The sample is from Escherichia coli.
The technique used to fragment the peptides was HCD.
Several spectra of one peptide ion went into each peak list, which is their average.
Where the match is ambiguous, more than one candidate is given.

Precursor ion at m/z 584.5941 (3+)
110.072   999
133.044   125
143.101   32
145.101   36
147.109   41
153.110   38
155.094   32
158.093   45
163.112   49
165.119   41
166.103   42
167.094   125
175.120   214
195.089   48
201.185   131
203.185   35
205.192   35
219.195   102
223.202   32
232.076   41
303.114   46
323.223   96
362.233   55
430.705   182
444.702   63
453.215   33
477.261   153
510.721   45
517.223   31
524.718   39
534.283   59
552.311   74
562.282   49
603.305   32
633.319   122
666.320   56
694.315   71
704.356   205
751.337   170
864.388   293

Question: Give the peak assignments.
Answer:
| m/z | ion |
|---|---|
| 110.072 | imm. H |
| 133.044 | imm. C(cam) |
| 158.093 | y1-NH3 |
| 167.094 | internal GH-CO |
| 175.120 | y1 |
| 195.089 | internal GH |
| 232.076 | internal C[Carbamidomethyl]A |
| 303.114 | internal C[Carbamidomethyl]AA |
| 362.233 | b1 |
| 444.702 | b6(2+) |
| 477.261 | b2 |
| 524.718 | b7(2+) |
| 534.283 | b3 |
| 562.282 | y4 |
| 633.319 | y5 |
| 666.320 | a4 |
| 694.315 | b4 |
| 704.356 | y6 |
| 751.337 | b5 |
| 864.388 | y7 |

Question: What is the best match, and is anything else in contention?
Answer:
- [iTRAQ8plex]-GDGC[Carbamidomethyl]GHC[Carbamidomethyl]AAC[Carbamidomethyl]NLR	99%